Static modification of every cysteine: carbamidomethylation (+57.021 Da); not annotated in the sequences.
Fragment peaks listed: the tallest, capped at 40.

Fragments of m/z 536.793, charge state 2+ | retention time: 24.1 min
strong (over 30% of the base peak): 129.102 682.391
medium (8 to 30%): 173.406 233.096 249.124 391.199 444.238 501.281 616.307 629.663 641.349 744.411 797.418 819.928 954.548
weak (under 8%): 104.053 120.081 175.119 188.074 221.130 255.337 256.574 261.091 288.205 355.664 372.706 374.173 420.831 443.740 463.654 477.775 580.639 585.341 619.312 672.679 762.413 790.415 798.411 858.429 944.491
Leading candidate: KFDPPAQ[Deamidated]LR
Reliability: high
Modifications: deamidation on Q7
Intensity explained: 37%
Measured neutral mass: 1071.571 Da
What each peak is:
175.12,y1
288.21,y2
585.34,y5
682.39,y6
797.42,y7
944.49,y8
391.20,b3
374.17,b3-NH3
120.08,immonium F

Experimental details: The sample is from Ferrimicrobium acidiphilum DSM 19497. Cleavage enzyme: trypsin. Run on Orbitrap Fusion, fragmented with HCD.